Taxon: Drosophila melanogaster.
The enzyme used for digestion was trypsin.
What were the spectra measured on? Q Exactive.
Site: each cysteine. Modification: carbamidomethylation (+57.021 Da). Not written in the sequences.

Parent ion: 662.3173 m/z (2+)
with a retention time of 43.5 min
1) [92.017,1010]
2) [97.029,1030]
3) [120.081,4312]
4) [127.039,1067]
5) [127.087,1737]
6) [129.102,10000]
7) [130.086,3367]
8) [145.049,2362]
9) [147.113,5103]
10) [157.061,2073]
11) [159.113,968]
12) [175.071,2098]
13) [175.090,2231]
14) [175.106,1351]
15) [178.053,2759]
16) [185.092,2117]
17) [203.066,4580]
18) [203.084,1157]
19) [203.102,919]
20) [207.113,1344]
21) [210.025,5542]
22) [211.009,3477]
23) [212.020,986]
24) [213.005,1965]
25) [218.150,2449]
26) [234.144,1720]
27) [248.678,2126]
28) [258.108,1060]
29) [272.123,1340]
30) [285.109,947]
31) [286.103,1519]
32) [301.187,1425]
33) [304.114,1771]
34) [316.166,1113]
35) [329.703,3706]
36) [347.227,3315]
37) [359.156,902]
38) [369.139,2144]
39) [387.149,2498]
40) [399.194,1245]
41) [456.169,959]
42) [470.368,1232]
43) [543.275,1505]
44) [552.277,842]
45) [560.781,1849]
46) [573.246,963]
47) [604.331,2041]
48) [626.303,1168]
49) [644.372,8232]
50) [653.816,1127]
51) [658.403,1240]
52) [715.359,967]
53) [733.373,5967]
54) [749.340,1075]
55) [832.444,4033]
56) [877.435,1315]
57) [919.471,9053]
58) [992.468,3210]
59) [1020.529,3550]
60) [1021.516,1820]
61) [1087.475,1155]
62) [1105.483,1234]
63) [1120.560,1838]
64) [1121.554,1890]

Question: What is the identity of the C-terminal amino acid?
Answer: Lysine, K.

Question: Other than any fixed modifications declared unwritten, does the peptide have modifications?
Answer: No, nothing to report.

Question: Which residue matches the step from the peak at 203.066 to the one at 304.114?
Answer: Peak-to-peak difference 101.048; matches threonine (T), residue mass 101.048.

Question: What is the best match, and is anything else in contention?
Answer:
#1 SDTTSVEQETVK, 99%

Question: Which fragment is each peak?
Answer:
mz,ion
129.102,y1-H2O
919.471,y8
733.373,y6
147.113,y1
203.066,b2
832.444,y7
1020.529,y9
130.086,y1-NH3
347.227,y3
387.149,b4-H2O
175.071,a2
604.331,y5
304.114,b3
286.103,b3-H2O
715.359,y6-H2O
573.246,b6-H2O
359.156,internal-QET
552.277,y10-H2O++